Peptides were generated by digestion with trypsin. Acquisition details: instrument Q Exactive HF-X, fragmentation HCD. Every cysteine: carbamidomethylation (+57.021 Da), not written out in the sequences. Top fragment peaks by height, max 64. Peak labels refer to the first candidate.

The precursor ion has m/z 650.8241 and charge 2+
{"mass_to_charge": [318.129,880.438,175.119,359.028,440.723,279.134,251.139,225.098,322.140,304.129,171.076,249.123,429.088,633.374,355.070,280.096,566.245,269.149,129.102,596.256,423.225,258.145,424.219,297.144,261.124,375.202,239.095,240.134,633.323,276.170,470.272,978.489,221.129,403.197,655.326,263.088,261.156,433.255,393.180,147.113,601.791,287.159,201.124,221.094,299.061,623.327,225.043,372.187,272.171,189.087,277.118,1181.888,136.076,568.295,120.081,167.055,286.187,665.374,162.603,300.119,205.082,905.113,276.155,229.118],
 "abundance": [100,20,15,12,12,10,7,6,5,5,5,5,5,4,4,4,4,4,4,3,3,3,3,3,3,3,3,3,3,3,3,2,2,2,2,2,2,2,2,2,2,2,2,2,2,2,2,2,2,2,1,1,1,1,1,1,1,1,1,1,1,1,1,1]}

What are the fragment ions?
136.076 imm. Y | 175.119 y1+ | 221.094 b2+ | 240.134 GTV-H2O internal | 258.145 GTV internal | 304.129 b3-H2O+ | 322.140 b3+ | 403.197 b4-H2O+ | 440.723 y9++ | 568.295 y6+ | 655.326 y7+ | 880.438 y9+

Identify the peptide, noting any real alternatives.
YGTVPQSHGAGAR
Confidence: 0.99

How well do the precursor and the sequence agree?
The calculated m/z comes out at 650.8233, for an error of +1.3 ppm.

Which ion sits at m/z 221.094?
m/z 221.094 corresponds to b2+, i.e. the first 2 residues (YG), charge 1+.

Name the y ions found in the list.
y1, y6, y7 and y9.

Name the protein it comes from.
non-specific serine/threonine protein kinase (A0A0F7SHA9), residues 492 to 504.